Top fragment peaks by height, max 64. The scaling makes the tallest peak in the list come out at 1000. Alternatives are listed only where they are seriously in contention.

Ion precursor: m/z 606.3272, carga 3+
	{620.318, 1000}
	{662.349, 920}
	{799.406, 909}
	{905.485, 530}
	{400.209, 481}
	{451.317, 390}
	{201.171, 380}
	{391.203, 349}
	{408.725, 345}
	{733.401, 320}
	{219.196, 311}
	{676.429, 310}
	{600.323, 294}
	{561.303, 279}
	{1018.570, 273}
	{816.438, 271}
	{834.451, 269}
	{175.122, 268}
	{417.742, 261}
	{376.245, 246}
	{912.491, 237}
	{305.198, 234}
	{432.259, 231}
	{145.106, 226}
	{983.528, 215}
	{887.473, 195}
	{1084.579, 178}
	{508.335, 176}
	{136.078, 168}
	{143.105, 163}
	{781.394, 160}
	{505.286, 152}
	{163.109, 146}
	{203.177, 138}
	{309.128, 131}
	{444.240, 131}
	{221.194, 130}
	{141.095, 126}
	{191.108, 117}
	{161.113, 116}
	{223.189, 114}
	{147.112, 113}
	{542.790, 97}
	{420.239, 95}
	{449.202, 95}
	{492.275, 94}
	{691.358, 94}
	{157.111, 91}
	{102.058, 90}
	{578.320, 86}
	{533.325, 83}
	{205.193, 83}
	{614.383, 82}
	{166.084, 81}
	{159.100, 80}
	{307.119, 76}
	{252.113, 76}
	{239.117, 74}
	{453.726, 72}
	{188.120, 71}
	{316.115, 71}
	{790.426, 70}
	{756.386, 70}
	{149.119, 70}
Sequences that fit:
1. [iTRAQ8plex]-AEDITAIHTESGIR - secure
Modified residues: an iTRAQ 8-plex tag on the N-terminus
Chemical formula: C70[13C]7H129N22[15N]O27
Precursor mass error: -2.0 ppm
Matched intensity: 59%
Bonds covered: 11 of 13
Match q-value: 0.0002
Measured neutral mass: 1815.960 Da
Residues the ladder does not order: S11-I13
Peak identities: 175.122 y1, 376.245 b1, 391.203 y7-H2O^2+, 400.209 y7^2+, 432.259 y4, 492.275 y9^2+, 505.286 b2, 542.790 y10^2+, 561.303 y5, 578.320 b8^2+, 600.323 parent-H2O^3+, 620.318 b3, 662.349 y6, 733.401 b4, 756.386 b12-H2O^2+, 781.394 y7-H2O, 799.406 y7, 816.438 b5-H2O, 834.451 b5, 887.473 b6-H2O, 905.485 b6, 912.491 y8, 983.528 y9, 1018.570 b7, 1084.579 y10

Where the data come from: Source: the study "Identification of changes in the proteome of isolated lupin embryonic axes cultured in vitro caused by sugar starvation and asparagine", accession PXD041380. The study's record names Lupinus albus and Lupinus mutabilis. Sample details: material: embryonic axes; time: 96 h in vitro culture; medium: Heller medium. The peptides come from proteins digested with trypsin. Analysis was carried out on Q Exactive.